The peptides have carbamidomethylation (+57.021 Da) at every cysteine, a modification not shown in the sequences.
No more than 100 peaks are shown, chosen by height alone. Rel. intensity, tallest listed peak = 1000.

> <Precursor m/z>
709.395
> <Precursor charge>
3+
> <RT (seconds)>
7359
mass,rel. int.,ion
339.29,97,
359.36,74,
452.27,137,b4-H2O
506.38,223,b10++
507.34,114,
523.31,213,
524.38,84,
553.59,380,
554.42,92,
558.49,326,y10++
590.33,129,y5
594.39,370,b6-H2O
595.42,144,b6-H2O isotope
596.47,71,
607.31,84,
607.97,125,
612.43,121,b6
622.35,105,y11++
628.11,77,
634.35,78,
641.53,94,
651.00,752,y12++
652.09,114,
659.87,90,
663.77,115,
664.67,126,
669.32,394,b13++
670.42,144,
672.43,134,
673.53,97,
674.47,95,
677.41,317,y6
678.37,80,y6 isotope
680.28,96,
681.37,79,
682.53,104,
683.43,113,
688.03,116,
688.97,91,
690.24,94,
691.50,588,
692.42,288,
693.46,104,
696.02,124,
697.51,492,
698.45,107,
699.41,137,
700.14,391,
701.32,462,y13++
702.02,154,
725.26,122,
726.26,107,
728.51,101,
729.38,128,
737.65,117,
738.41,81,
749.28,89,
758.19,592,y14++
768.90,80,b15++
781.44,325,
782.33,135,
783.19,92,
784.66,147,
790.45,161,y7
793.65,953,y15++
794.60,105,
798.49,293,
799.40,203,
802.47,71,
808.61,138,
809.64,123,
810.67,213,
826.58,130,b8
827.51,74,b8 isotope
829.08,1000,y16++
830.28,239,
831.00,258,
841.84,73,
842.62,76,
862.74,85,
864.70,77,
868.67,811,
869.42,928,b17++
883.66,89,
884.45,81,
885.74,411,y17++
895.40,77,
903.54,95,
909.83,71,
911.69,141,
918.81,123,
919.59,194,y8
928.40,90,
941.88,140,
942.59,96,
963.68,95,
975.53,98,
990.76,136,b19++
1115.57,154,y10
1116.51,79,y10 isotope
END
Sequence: E[+14.0157]NVLAALTGKPVELSSNELK [0.80]

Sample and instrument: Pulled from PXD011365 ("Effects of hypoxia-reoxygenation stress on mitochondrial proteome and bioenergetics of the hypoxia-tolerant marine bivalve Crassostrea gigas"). The sample material stems from Magallana gigas. Sample details: material: gill mitochondria; extract: phosphoprotein-enriched mitochondrial proteins. The digest was prepared with trypsin. Frag. method: CID. Fragment m/z values are accurate only to about 0.5.